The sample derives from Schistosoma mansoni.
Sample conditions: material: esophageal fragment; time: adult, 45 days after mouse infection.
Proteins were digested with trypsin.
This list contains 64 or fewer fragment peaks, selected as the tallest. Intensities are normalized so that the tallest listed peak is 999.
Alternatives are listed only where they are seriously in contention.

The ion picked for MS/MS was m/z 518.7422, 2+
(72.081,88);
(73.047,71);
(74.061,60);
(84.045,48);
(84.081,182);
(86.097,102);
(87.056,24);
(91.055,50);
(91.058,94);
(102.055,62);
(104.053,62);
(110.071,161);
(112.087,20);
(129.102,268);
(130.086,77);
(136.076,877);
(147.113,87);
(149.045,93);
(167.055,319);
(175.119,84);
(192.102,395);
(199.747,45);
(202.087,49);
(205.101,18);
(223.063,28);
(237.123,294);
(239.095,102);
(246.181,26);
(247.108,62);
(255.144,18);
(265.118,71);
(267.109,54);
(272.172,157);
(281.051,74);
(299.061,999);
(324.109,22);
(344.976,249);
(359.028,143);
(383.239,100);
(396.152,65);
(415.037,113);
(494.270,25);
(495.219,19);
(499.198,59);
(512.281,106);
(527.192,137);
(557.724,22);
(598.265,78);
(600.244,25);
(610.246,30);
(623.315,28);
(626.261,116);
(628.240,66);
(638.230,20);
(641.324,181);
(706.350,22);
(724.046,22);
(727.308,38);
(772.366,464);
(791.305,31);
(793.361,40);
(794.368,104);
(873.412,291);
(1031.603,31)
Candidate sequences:
1. YTMEEHVK (prob. 0.99)
Calculated mass: 1035.4695 Da
Precursor mass error: +0.3 ppm
Bonds covered: 7 of 7
Residues whose order the peaks leave open: none
Labelled peaks:
| m/z | ion |
|---|---|
| 72.081 | imm. V |
| 74.061 | imm. T |
| 84.045 | imm. E-18 |
| 84.081 | imm. K-17 |
| 102.055 | imm. E |
| 104.053 | imm. M |
| 110.071 | imm. H |
| 129.102 | y1-18 |
| 130.086 | y1-17 |
| 136.076 | imm. Y |
| 147.113 | y1 |
| 237.123 | a2 |
| 246.181 | y2 |
| 247.108 | b2-18 |
| 265.118 | b2 |
| 383.239 | y3 |
| 396.152 | internal EEH |
| 494.270 | y4-18 |
| 495.219 | internal EEHV |
| 512.281 | y4 |
| 527.192 | internal MEEH |
| 623.315 | y5-18 |
| 641.324 | y5 |
| 772.366 | y6 |
| 791.305 | b6 |
| 873.412 | y7 |